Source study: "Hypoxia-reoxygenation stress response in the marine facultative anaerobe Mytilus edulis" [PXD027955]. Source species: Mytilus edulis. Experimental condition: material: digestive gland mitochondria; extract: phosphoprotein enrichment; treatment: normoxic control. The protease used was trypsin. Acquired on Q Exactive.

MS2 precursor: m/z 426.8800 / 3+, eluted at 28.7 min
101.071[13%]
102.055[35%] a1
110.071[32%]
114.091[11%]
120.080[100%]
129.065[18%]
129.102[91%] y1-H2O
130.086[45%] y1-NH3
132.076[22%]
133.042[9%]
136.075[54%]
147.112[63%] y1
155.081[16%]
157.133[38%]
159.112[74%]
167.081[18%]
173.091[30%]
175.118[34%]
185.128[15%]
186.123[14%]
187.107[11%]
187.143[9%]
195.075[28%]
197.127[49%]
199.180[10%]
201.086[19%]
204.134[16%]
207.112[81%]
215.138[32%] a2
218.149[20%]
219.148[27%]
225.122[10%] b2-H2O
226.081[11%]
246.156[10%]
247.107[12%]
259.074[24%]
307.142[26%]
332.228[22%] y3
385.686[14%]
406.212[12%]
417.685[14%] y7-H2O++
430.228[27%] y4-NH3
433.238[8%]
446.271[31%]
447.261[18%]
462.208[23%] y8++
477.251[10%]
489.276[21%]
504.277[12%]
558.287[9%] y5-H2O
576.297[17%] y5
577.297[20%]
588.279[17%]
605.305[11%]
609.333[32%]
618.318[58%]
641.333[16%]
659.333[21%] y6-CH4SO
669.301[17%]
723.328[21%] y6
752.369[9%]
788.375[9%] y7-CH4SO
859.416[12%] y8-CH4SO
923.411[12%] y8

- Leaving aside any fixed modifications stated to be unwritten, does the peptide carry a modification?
  Yes, this peptide has oxidation on M6.

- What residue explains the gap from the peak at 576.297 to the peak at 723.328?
  Difference 147.031, in line with methionine (M) with oxidation (residue mass 147.035).

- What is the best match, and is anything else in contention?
  ELIAEM(ox)EDGKK
Conf.: very strong
Also possible: nothing close

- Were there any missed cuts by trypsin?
  1; cleavage was missed after K10.